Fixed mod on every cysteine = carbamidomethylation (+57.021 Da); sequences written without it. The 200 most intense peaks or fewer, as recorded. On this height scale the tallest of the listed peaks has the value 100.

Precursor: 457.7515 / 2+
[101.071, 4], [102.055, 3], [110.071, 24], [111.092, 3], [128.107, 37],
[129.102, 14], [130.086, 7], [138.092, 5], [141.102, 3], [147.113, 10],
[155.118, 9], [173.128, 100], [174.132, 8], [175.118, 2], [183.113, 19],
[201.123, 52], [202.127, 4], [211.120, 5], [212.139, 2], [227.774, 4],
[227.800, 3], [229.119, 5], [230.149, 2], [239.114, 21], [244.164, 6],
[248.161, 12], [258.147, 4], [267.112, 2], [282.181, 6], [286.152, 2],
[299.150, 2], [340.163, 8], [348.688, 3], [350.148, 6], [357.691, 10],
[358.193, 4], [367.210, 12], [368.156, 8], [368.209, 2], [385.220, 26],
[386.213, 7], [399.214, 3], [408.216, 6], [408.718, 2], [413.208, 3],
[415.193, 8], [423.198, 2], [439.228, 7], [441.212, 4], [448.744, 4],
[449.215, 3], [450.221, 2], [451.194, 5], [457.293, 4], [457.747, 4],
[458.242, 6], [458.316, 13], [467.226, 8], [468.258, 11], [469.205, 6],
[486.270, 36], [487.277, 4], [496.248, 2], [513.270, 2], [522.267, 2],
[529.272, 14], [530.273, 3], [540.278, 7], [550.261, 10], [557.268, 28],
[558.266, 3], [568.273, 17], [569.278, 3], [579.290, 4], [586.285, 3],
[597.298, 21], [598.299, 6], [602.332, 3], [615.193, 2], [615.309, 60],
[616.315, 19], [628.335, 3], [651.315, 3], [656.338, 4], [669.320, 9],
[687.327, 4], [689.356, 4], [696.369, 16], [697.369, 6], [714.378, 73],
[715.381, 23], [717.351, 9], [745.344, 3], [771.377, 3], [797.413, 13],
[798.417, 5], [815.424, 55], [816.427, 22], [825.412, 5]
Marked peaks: 147.113 -> y1 +K | 248.161 -> y2 +T | 385.220 -> y3 +H | 486.270 -> y4 +T | 615.309 -> y5 +E | 714.378 -> y6 +V | 357.691 -> y6^2 | 815.424 -> y7 +T | 408.216 -> y7^2 | 201.123 -> b2 +VT | 129.102 -> y1-H2O | 130.086 -> y1-NH3 | 230.149 -> y2-H2O | 367.210 -> y3-H2O | 468.258 -> y4-H2O | 597.298 -> y5-H2O | 299.150 -> y5-H2O^2 | 696.369 -> y6-H2O | 348.688 -> y6-H2O^2 | 797.413 -> y7-H2O | 399.214 -> y7-H2O^2 | 183.113 -> b2-H2O | 282.181 -> b3-H2O | 173.128 -> a2 | 448.744 -> parent-H2O^2 | 457.747 -> parent^2 | 211.120 -> internal-TH-CO | 229.119 -> internal-VE | 239.114 -> internal-TH | 340.163 -> internal-THT | 350.148 -> internal-ETH-H2O | 368.156 -> internal-ETH | 467.226 -> internal-VETH | 469.205 -> internal-ETHT | 102.055 -> Imm-E | 110.071 -> Imm-H | 174.132 -> a2 M+1 | 202.127 -> b2 M+1 | 358.193 -> y6^2 M+1 | 368.209 -> y3-H2O M+1 | 408.718 -> y7^2 M+1 | 487.277 -> y4 M+1 | 598.299 -> y5-H2O M+1 | 616.315 -> y5 M+1 | 697.369 -> y6-H2O M+1 | 715.381 -> y6 M+1 | 798.417 -> y7-H2O M+1 | 816.427 -> y7 M+1
Interpretation: VTVETHTK
Match confidence: firm, 99%
Modifications: none | Elemental formula: C39H67N11O14 | Calculated monoisotopic mass: 913.4869 Da | Mass error: +1.7 ppm | Matched intensity: 72% | Backbone bonds with an ion: 7 of 7 | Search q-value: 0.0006 | Protein's organism: Mus musculus | Residues the ladder does not order: none
Likely also present: REEAAVDAQQQK, 3+, precursor 458.23. Ions: 286.152 -> b2 | 415.193 -> b3 | 557.268 -> b5 | 656.338 -> b6 | 717.351 -> y6

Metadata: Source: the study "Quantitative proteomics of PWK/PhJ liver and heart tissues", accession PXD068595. The sample originates from Mus musculus. Tissue powder lysed in guanidine hydrochloride, reduced, alkylated, trypsin digested, SPE desalted; nanoLC on 50 cm C18 column, Orbitrap Exploris 480, BoxCar DDA acquisition for individual samples; high-pH fractionated pooled library acquired by DDA. Sample conditions: strain: PWK/PhJ; material: heart. Cleavage enzyme: trypsin. Recorded with HCD fragmentation (instrument: Orbitrap Exploris 480).